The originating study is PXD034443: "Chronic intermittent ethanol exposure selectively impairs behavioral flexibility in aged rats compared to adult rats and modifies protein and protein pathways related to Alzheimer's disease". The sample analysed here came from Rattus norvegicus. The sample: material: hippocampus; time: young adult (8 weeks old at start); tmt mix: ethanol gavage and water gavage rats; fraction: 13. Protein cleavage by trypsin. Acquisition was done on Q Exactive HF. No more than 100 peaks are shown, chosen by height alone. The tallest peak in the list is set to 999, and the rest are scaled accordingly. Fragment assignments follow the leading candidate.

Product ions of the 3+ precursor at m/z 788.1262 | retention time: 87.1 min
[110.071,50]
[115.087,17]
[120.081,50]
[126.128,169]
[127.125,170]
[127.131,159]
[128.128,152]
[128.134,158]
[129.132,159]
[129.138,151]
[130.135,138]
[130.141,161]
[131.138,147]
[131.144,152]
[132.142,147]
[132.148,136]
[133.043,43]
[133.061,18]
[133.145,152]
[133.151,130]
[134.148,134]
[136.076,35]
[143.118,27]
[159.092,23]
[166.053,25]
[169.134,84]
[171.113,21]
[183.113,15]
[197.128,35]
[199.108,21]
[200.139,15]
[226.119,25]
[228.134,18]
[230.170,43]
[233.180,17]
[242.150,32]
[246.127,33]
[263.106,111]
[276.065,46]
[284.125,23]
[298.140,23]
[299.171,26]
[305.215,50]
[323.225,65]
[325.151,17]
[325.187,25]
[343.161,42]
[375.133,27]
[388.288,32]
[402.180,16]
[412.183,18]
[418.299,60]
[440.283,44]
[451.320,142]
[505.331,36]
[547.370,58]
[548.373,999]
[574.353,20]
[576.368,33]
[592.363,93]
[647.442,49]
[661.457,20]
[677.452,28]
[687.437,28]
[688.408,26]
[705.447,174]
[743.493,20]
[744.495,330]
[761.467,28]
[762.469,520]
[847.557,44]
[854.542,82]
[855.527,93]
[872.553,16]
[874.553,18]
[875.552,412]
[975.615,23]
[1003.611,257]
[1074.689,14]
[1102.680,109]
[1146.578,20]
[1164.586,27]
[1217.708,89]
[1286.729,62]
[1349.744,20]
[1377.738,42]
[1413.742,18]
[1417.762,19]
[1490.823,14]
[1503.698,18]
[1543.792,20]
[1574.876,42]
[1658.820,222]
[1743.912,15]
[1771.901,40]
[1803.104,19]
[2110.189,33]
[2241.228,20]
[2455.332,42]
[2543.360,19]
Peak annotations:
| m/z | ion |
|---|---|
| 451.320 | y1 |
| 548.373 | y2 |
| 647.442 | y3 |
| 744.495 | y4 |
| 872.553 | y5 |
| 418.299 | b1 |
| 505.331 | b2 |
| 592.363 | b3 |
| 705.447 | b4 |
| 762.469 | b5 |
| 875.552 | b6 |
| 1003.611 | b7 |
| 1102.680 | b8 |
| 1217.708 | b9 |
| 1377.738 | b10 |
| 1490.823 | b11 |
| 855.527 | y5-NH3 |
| 574.353 | b3-H2O |
| 687.437 | b4-H2O |
| 677.452 | a4 |
| 847.557 | a6 |
| 975.615 | a7 |
| 1074.689 | a8 |
| 1349.744 | a10 |
| 143.118 | IG-CO internal |
| 169.134 | PV-CO internal |
| 171.113 | IG internal |
| 197.128 | PV internal |
| 200.139 | QV-CO internal |
| 226.119 | QP internal |
| 228.134 | QV internal |
| 242.150 | IQ internal |
| 276.065 | DC[Carbamidomethyl] internal |
| 299.171 | GIQ internal |
| 325.187 | QPV internal |
| 343.161 | QVD internal |
| 375.133 | VDC[Carbamidomethyl] internal |
| 402.180 | C[Carbamidomethyl]IQ internal |
| 133.043 | immonium C(cam) |
| 305.215 | tag ion |
| 126.128 | tag reporter |
| 127.125 | tag reporter |
| 127.131 | tag reporter |
| 128.128 | tag reporter |
| 128.134 | tag reporter |
| 129.132 | tag reporter |
| 129.138 | tag reporter |
| 130.135 | tag reporter |
| 130.141 | tag reporter |
| 131.138 | tag reporter |
| 131.144 | tag reporter |
| 132.142 | tag reporter |
| 132.148 | tag reporter |
| 133.145 | tag reporter |
| 133.151 | tag reporter |
| 134.148 | tag reporter |
Shortlist:
1. [TMTpro]-LSSIGIQVDC[Carbamidomethyl]IQPVPK[TMTpro] (prob. 99%)
Mods: a TMTpro tag on the N-terminus, carbamidomethylation on C10 and a TMTpro tag on K16 | Theoretical neutral mass: 2361.3587 Da | Precursor mass error: -0.8 ppm | Backbone bonds with an ion: 15 of 15 | Protein's organism: Rattus norvegicus | Observed mass: 2361.357 Da